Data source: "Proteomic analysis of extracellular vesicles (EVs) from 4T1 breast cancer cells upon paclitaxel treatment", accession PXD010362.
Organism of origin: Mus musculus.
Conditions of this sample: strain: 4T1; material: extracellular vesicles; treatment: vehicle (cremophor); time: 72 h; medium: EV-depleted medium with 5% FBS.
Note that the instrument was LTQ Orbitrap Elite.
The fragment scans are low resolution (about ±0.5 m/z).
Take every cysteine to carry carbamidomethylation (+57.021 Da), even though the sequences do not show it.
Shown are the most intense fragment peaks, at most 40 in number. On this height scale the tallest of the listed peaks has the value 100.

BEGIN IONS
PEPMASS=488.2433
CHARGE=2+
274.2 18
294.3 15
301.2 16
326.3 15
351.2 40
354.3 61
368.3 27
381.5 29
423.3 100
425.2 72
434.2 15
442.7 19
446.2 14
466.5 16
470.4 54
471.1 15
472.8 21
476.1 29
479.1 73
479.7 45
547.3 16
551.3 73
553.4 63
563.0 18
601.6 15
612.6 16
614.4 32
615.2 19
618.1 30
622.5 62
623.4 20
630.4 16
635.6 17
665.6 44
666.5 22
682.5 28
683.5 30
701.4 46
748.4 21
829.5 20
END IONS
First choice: (ac)-WEDDLKK
Certainty: about even
Measured neutral mass: 974.472 Da
Assignments:
479.1 prec-H2O²⁺
618.1 y5
701.4 b5
829.5 b6